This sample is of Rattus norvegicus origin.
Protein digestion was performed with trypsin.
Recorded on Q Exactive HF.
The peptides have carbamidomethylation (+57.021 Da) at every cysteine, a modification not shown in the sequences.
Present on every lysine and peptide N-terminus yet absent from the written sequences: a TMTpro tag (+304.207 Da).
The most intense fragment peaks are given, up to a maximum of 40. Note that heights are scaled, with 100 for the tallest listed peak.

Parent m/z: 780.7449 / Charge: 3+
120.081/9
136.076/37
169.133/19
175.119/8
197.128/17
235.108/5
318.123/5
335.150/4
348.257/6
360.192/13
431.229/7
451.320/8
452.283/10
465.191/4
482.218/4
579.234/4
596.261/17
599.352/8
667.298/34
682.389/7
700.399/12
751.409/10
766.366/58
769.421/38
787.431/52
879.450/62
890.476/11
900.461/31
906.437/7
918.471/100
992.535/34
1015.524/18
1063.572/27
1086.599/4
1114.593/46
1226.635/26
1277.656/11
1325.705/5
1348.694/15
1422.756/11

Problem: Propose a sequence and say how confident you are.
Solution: FFTSMPVYAIIVANFCR
Probability: 0.99

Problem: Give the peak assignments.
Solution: 175.119 -> y1 | 335.150 -> y2 | 482.218 -> y3 | 596.261 -> y4 | 667.298 -> y5 | 766.366 -> y6 | 879.450 -> y7 | 992.535 -> y8 | 1063.572 -> y9 | 1226.635 -> y10 | 1325.705 -> y11 | 1422.756 -> y12 | 452.283 -> b1 | 599.352 -> b2 | 700.399 -> b3 | 787.431 -> b4 | 918.471 -> b5 | 1015.524 -> b6 | 1114.593 -> b7 | 1277.656 -> b8 | 1348.694 -> b9 | 318.123 -> y2-NH3 | 465.191 -> y3-NH3 | 579.234 -> y4-NH3 | 682.389 -> b3-H2O | 769.421 -> b4-H2O | 900.461 -> b5-H2O | 890.476 -> a5 | 1086.599 -> a7 | 169.133 -> int. PV-CO | 197.128 -> int. PV | 235.108 -> int. YA | 360.192 -> int. PVY | 431.229 -> int. PVYA | 120.081 -> F immonium | 136.076 -> Y immonium

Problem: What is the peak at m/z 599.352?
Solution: The identity of the m/z 599.352 peak is b2: the first 2 residues (FF), charge 1+.

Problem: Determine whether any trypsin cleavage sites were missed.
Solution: Zero.

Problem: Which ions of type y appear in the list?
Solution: y1, y2, y3, y4, y5, y6, y7, y8, y9, y10, y11 and y12.

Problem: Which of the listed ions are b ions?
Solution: b1, b2, b3, b4, b5, b6, b7, b8 and b9.